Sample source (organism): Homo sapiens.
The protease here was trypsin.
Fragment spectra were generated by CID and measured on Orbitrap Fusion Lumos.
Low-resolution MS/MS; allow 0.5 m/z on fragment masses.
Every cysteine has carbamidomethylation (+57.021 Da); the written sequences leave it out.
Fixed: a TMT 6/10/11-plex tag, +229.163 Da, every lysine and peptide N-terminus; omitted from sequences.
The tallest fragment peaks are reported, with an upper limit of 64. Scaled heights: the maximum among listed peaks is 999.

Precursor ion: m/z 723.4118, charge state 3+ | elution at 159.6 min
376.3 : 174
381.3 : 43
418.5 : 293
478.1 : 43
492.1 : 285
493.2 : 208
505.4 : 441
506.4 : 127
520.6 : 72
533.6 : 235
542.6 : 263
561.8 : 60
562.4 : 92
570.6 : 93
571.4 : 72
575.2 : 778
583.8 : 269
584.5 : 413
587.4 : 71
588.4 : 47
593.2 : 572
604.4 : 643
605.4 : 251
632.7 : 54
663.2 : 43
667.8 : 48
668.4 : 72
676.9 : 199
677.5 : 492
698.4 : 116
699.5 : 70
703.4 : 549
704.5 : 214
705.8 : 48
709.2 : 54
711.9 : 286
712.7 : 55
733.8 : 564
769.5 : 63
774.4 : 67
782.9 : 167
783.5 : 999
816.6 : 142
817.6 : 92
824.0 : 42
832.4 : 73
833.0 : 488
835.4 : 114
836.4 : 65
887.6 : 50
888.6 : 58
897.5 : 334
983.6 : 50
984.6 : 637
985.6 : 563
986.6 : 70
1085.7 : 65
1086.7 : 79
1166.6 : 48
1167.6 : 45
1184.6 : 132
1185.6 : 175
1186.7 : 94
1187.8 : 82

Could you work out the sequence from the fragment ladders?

The precursor at m/z 723.4118, charge 3+, has a neutral mass of 2167.214 Da.

The y ladder begins at 19.018 (water plus a proton) and is read from the C-terminus:
y1 376.3: +357.3 = K(+229.16)
y2 505.4: +129.1 = E
y3 604.4: +99.0 = V
y4 703.4: +99.0 = V
y5 816.6: +113.2 = L/I
y6 887.6: +71.0 = A
y7 984.6: +97.0 = P
y8 1085.7: +101.1 = T
The gap from the last y ion to the whole peptide (MH+) is 1082.5, which corresponds to a stretch of undetermined residues

b ladder as read from the N-terminus, with a proton (1.007) as the base:
b? 698.4: +697.4 = a stretch of undetermined residues
b? 835.4: +137.0 = H
b? 1184.6: +349.2 = maybe W + Y; order not shown

Joining the ladders at b 835.4 and y 1085.7: 248.1 = maybe F + T, or M(+15.99) + T; order not shown

These singly charged ions give only part of the sequence: [697.4]H[248.1]TPALVVEK. Leu and Ile weigh the same, so both are written L.

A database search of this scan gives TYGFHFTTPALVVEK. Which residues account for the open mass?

- [TMT6plex]-TYGF: calculated 697.364, observed 697.4
- FT: calculated 248.116, observed 248.1
Its calculated mass is 2167.208 Da, and the precursor gives 2167.214.

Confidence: 99%
Annotated peaks:
y(1) 376.3
y(2) 505.4
y(3) 604.4
y(4) 703.4
y(5) 816.6
y(6) 887.6
y(7) 984.6
y(8) 1085.7
b(4) 698.4
b(5) 835.4
b(5)(2+) 418.5
b(6)(2+) 492.1
b(8) 1184.6
b(8)(2+) 593.2
b(10)(2+) 676.9
b(11)(2+) 733.8
b(12)(2+) 782.9
b(13)(2+) 832.4
y(3)-NH3 587.4
b(8)-H2O 1166.6
b(8)-H2O(2+) 583.8
y(2)+i 506.4
y(3)+i 605.4
y(4)+i 704.5
y(5)+i 817.6
b(5)+i 836.4